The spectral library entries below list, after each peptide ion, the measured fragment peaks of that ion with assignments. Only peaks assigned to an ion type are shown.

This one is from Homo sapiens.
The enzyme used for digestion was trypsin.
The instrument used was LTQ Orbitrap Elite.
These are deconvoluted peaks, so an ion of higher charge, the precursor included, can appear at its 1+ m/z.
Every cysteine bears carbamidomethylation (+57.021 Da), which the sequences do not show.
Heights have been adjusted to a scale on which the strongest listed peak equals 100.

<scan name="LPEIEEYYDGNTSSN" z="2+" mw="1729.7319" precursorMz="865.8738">
<mass_to_charge>133.061 136.076 175.071 203.066 220.093 227.103 307.126 340.188 408.170 453.274 469.227 582.312 711.354 874.421 1037.495 1152.500 1209.539 1406.611 1424.622</mass_to_charge>
<I>100 37 14 44 93 13 31 41 17 14 20 38 53 28 31 33 14 56 55</I>
<assignment>"y1" "immonium Y" "internal SS" "y2-NH3" "y2" "internal PE" "y3" "b3" "y4" "b4" "internal PEIE" "b5" "b6" "b7" "b8" "b9" "b10" "b12-H2O" "b12"</assignment>
</scan>
Reliability: 99%

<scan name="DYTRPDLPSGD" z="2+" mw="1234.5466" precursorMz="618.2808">
<mass_to_charge>134.045 136.076 157.097 167.082 173.057 185.092 191.067 251.103 279.098 357.142 375.151 479.741 536.246 748.326 861.409 1045.497</mass_to_charge>
<I>16 13 6 4 6 19 17 24 8 12 56 4 10 75 100 18</I>
<assignment>"y1" "immonium Y" "internal PS-CO" "internal PS-H2O" "y2-H2O" "internal PS" "y2" "a2" "b2" "y4-H2O" "y4" "b8²⁺" "b4" "b6" "b7" "b9"</assignment>
</scan>
Reliability: 99%

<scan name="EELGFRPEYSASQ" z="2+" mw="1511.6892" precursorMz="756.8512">
<mass_to_charge>120.081 130.050 136.076 147.076 159.076 216.097 217.081 231.097 234.109 241.082 259.093 287.135 305.146 354.165 374.167 392.176 411.190 595.778 714.353 732.370 781.342 937.432 940.465 958.468 1103.508 1121.533 1123.527 1141.528 1190.534 1208.563 1251.595 1254.602 1261.596 1279.591 1348.619 1366.638</mass_to_charge>
<I>10 37 22 83 4 13 20 19 100 8 36 5 8 8 5 4 6 7 6 18 5 12 7 12 13 19 8 30 8 15 21 11 22 58 18 17</I>
<assignment>"immonium F" "y1-NH3" "immonium Y" "y1" "internal SA" "y2-H2O" "y2-NH3" "a2" "y2" "b2-H2O" "b2" "y3-H2O" "y3" "b3-H2O" "y4-H2O" "y4" "b4-H2O" "b10-H2O²⁺" "b6-H2O" "b6" "y7" "y8" "b8-H2O" "b8" "b9-H2O" "b9" "y10-H2O" "y10" "b10-H2O" "b10" "a11" "y11" "b11-H2O" "b11" "b12-H2O" "b12"</assignment>
</scan>
Reliability: 99%

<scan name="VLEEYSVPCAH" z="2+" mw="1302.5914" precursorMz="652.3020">
<mass_to_charge>110.071 136.075 156.077 185.165 213.160 227.114 329.126 342.203 408.180 484.197 583.263 670.303 833.366 962.408 1091.446</mass_to_charge>
<I>5 20 6 45 34 6 7 9 6 100 6 19 10 5 12</I>
<assignment>"immonium H" "immonium Y" "y1" "a2" "b2" "y2" "internal PCA" "b3" "y7-H2O²⁺" "y4" "y5" "y6" "y7" "y8" "y9"</assignment>
</scan>
Reliability: 99%